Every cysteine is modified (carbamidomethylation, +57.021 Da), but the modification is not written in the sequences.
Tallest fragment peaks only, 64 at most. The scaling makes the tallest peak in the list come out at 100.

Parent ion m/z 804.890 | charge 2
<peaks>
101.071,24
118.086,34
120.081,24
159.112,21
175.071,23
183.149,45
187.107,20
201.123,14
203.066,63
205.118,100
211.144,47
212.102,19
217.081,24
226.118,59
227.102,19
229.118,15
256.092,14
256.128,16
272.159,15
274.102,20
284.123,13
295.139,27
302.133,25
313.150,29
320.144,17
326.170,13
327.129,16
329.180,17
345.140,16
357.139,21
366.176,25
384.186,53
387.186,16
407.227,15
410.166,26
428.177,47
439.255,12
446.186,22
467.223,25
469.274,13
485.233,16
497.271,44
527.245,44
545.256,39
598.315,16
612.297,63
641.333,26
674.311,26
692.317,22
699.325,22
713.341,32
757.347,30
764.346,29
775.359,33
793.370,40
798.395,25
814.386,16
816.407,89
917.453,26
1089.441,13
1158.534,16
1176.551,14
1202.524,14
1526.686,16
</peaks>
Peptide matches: {"TDGTAVFTPQSAIDSV": "high, 99%"}
Modifications: none
Theoretical neutral mass: 1607.7679 Da
Intensity explained: 69%
Cleavages seen: 10 of 15
Neutral mass: 1607.765 Da
Cleavage: one end was not made by the enzyme
Annotation: 101.071 = immonium Q | 118.086 = y1 | 120.081 = immonium F | 175.071 = int DS-CO | 187.107 = y2-H2O | 201.123 = int ID-CO | 203.066 = int DS | 205.118 = y2 | 217.081 = b2 | 226.118 = int PQ | 229.118 = int ID | 256.092 = b3-H2O | 272.159 = int TAV | 274.102 = b3 | 295.139 = int PQS-H2O | 302.133 = y3-H2O | 313.150 = int PQS | 320.144 = y3 | 329.180 = int GTAV | 345.140 = int DGTA | 357.139 = b4-H2O | 384.186 = int PQSA | 387.186 = int SAID | 428.177 = b5-H2O | 446.186 = b5 | 497.271 = int PQSAI | 527.245 = b6-H2O | 545.256 = b6 | 612.297 = int PQSAID | 674.311 = b7-H2O | 692.317 = b7 | 775.359 = b8-H2O | 793.370 = b8 | 798.395 = y8-H2O | 816.407 = y8 | 917.453 = y9 | 1158.534 = b12-H2O | 1176.551 = b12

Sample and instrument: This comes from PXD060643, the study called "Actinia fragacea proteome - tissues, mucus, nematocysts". The sample originates from Actinia fragacea. Sample conditions: extract: SDT buffer protein extract, trypsin digest. Cleaved with trypsin. What were the spectra measured on? Q Exactive HF.